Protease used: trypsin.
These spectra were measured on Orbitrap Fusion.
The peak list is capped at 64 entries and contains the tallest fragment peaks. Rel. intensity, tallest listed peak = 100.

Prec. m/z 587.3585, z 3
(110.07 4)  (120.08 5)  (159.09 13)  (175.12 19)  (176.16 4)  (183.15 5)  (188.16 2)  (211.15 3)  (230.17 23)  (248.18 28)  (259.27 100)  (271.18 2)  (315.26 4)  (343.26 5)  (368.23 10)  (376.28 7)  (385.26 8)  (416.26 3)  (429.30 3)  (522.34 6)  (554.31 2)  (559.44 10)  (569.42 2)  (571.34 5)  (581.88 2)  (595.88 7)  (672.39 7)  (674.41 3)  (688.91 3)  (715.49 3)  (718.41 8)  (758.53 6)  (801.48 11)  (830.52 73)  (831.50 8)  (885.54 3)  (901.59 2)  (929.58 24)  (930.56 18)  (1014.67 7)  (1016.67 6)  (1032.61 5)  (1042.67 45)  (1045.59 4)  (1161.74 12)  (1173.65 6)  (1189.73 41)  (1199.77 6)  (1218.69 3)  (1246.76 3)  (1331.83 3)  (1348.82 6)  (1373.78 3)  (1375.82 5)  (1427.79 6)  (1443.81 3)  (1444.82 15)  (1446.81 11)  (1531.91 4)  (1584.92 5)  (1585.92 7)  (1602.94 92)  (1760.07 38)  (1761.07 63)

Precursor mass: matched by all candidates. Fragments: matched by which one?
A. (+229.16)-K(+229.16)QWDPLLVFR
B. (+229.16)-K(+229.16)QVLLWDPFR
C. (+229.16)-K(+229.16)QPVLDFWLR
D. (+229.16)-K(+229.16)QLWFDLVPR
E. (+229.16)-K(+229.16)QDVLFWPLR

Option E, (+229.16)-K(+229.16)QDVLFWPLR. The counts of b and y ions that match are 5 for A, 5 for B, 5 for C, 6 for D and 14 for E.

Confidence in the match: confident
Peak assignments: imm. F at 120.08, imm. W at 159.09, y1 at 175.12, intact tag at 230.17, y2-NH3 at 271.18, y3-NH3 at 368.23, y3 at 385.26, y4-NH3 at 554.31, a1 at 559.44, y4 at 571.34, b2 at 715.49, y5 at 718.41, b3 at 830.52, y6 at 831.50, a4 at 901.59, b4 at 929.58, y7 at 930.56, a5 at 1014.67, b5 at 1042.67, y8 at 1045.59, a6 at 1161.74, y9 at 1173.65, b6 at 1189.73, b7 at 1375.82, precursor at 1760.07, precursor isotope at 1761.07